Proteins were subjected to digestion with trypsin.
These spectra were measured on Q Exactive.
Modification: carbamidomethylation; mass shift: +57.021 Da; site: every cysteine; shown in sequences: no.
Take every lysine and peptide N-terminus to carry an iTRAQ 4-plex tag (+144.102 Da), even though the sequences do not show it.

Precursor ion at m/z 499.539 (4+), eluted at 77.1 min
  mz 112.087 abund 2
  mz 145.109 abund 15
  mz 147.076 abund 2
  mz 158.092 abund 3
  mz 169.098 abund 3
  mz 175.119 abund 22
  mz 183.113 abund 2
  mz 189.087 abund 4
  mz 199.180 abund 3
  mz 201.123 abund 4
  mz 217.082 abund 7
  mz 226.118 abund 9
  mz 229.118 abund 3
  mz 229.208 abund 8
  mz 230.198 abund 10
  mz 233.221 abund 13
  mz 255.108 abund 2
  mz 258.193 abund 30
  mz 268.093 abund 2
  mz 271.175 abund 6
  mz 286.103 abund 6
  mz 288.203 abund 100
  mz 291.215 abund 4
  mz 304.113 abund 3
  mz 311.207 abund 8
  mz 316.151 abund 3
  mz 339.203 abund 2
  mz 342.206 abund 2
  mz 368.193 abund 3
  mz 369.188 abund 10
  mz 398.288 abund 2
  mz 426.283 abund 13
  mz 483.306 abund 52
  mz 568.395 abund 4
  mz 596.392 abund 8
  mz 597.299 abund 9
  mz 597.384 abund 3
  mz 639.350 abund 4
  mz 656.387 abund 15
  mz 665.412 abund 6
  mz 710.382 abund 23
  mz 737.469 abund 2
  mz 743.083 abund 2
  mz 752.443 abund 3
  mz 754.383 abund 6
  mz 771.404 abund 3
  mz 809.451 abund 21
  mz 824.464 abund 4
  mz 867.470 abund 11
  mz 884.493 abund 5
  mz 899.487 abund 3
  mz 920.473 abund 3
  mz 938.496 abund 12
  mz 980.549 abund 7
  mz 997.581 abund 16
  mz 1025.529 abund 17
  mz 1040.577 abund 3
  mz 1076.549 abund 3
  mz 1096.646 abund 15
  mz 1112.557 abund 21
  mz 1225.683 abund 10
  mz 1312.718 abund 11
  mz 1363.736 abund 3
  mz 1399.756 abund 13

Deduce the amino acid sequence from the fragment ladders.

Precursor neutral mass is 1994.127 Da (m/z 499.539, charge state 4+).

y-ion series, C-terminus onward, starting at 19.018 (water plus a proton):
y1 175.119: +156.101 = R
y2 288.203: +113.084 = L/I
y 656.387: +368.184 = unidentified residues
y 771.404: +115.017 = D
y 884.493: +113.089 = L/I
y 997.581: +113.088 = L/I
y 1096.646: +99.065 = V
y 1225.683: +129.037 = E
y 1312.718: +87.035 = S
y 1399.756: +87.038 = S
The gap from the last y ion to the whole peptide (MH+) is 595.38, which corresponds to unidentified residues

Series: b; read from: N-terminus; start: a proton (1.007):
b1 258.193: +257.186 = L/I with the terminal +144.10
b3 426.283: +168.090 = tentatively A + P, order unknown
b4 483.306: +57.023 = G
b5 596.392: +113.086 = L/I
b 899.487: +303.095 = unidentified residues

From these steps alone: L<gap 168.090>GLSSEVLLD<gap 368.184>LR. L stands for leucine or isoleucine, which have the same mass.

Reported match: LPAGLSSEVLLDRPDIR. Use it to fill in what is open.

PA weighs 168.090, for the gap of 168.090.
RPD weighs 368.181, for the gap of 368.184.
Calculated mass 1994.128 Da; observed 1994.127 Da.

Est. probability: 0.99
Peak annotations: 175.12 [y1], 288.20 [y2], 656.39 [y5], 771.40 [y6], 884.49 [y7], 997.58 [y8], 1096.65 [y9], 1225.68 [y10], 1312.72 [y11], 1399.76 [y12], 258.19 [b1], 426.28 [b3], 483.31 [b4], 596.39 [b5], 899.49 [b8], 158.09 [y1-17], 271.18 [y2-17], 639.35 [y5-17], 754.38 [y6-17], 867.47 [y7-17], 665.41 [b6-18], 752.44 [b7-18], 980.55 [b9-18], 230.20 [a1], 398.29 [a3], 568.40 [a5], 169.10 [int. PA], 183.11 [int. LS-18], 189.09 [int. SE-28], 201.12 [int. LS], 217.08 [int. SE], 226.12 [int. PAG], 229.12 [int. EV], 286.10 [int. SSE-18], 304.11 [int. SSE], 316.15 [int. SEV], 339.20 [int. PAGL], 369.19 [int. DRP], 112.09 [immonium R-17], 145.11 [intact tag]